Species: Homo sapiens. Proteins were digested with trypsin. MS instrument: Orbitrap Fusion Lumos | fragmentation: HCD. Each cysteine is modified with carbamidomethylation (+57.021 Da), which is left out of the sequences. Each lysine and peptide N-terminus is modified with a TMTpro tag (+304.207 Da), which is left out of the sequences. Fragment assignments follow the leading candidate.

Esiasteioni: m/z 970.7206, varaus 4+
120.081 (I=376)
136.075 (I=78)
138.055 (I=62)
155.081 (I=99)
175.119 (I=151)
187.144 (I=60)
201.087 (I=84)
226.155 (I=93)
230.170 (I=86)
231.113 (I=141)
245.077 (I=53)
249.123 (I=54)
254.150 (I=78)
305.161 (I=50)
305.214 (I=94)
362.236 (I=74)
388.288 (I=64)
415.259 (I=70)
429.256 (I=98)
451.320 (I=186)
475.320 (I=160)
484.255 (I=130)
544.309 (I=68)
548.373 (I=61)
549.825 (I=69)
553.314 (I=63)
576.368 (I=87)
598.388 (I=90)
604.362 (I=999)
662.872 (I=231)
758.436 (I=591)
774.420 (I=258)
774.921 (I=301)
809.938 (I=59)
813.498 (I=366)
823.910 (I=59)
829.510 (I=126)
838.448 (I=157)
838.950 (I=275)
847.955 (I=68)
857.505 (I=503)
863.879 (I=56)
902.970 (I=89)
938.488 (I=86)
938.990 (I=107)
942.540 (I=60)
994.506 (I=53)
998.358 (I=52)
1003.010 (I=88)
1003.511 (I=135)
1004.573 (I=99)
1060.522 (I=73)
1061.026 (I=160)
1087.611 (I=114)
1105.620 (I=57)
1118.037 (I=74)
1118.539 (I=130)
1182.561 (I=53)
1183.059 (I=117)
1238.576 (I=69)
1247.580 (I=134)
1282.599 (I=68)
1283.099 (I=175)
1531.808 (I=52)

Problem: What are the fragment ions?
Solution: y1 +R at 175.119; y7 at 813.498; y8 +E at 942.540; y9^2 +R at 549.825; y11^2 +PE at 662.872; b1 +G at 362.236; b2 +L at 475.320; b3 +E at 604.362; b5 +PG at 758.436; b6 +V at 857.505; b7 +F at 1004.573; b8 +T at 1105.620; y2-NH3 at 305.161; y14-H3PO4^2 at 774.420; y15-H3PO4^2 at 809.938; y16-H3PO4^2 at 838.448; y17-H3PO4^2 at 902.970; y18-H3PO4^2 at 938.488; y19-H3PO4^2 at 1003.010; y20-H3PO4^2 at 1060.522; y21-H3PO4^2 at 1118.037; y22-H3PO4^2 at 1182.561; y24-H3PO4^2 at 1282.599; b8-H2O at 1087.611; a3 at 576.368; a6 at 829.510; int. PG at 155.081; int. AE at 201.087; int. FT-H2O at 231.113; int. ED at 245.077; int. FT at 249.123; int. PGV at 254.150; F immonium at 120.081; cleaved tag at 305.214; y14-H3PO4^2 isotope at 774.921; y16-H3PO4^2 isotope at 838.950; y18-H3PO4^2 isotope at 938.990; y19-H3PO4^2 isotope at 1003.511; y20-H3PO4^2 isotope at 1061.026; y21-H3PO4^2 isotope at 1118.539; y22-H3PO4^2 isotope at 1183.059; y24-H3PO4^2 isotope at 1283.099

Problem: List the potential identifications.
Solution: {"GLEPGVFTLAEEDDEAEGAPGS[+79.9663]PEREPPAILFR": "99%"}

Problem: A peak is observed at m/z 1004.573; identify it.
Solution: At m/z 1004.573 the ion is b7, which denotes the first 7 residues (GLEPGVF), charge 1+.